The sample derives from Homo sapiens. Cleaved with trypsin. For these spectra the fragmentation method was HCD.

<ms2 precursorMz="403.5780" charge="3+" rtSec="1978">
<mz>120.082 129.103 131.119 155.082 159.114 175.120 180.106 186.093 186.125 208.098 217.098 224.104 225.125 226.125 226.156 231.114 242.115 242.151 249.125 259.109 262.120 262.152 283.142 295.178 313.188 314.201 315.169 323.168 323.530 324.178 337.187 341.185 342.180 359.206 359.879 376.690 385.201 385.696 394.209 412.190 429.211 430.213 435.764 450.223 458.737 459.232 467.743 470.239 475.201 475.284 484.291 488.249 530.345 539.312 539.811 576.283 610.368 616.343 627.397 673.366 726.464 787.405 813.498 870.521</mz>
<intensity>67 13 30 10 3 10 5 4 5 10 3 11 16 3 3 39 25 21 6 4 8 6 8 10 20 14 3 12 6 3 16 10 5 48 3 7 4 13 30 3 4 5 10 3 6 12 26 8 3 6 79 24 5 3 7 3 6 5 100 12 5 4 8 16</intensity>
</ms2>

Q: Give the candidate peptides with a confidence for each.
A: LQPGSVPKINR
ID confidence: near certain, 99%

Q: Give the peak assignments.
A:
- 175.120: y1
- 224.104: internal PGS-H2O
- 225.125: b2-NH3
- 242.115: internal PGS
- 242.151: b2
- 283.142: internal QPG
- 314.201: y5²⁺
- 341.185: internal PGSV
- 435.764: y8²⁺
- 475.284: y9-H2O²⁺
- 484.291: y9²⁺
- 530.345: y4
- 539.312: y10-H2O²⁺
- 539.811: y10-NH3²⁺
- 610.368: y5-NH3
- 627.397: y5
- 726.464: y6
- 813.498: y7
- 870.521: y8